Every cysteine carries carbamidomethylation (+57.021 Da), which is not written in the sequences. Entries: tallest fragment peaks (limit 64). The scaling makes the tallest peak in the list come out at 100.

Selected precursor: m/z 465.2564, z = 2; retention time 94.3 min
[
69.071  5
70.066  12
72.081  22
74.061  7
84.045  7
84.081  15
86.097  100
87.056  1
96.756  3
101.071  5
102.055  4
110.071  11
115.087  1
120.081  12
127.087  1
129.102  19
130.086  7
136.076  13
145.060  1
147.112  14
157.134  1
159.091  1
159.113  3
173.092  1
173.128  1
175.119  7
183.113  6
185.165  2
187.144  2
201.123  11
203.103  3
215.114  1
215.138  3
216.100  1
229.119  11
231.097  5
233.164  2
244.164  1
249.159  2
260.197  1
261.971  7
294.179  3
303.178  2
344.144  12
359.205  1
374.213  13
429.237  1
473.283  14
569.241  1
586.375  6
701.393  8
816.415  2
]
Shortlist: {"IDDLVAARG": 0.99}
Mods: none
Formula: C39H68N12O14
Matched intensity: 51%
Protein: T-complex protein 1 subunit delta (TRIADDRAFT_63418, B3SAB2)
Residues: 525-533
Peaks accounted for: 72.081: imm(V), 86.097: imm(L/I), 201.123: a2+, 215.114: y2-NH3+, 229.119: b2+, 303.178: y3+, 344.144: b3+, 374.213: y4+, 473.283: y5+, 586.375: y6+, 701.393: y7+, 816.415: y8+

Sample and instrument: Origin (species): Trichoplax sp. H2. Conditions of this sample: material: whole animals. Enzyme: trypsin. Precursors were fragmented using HCD; instrument: Q Exactive.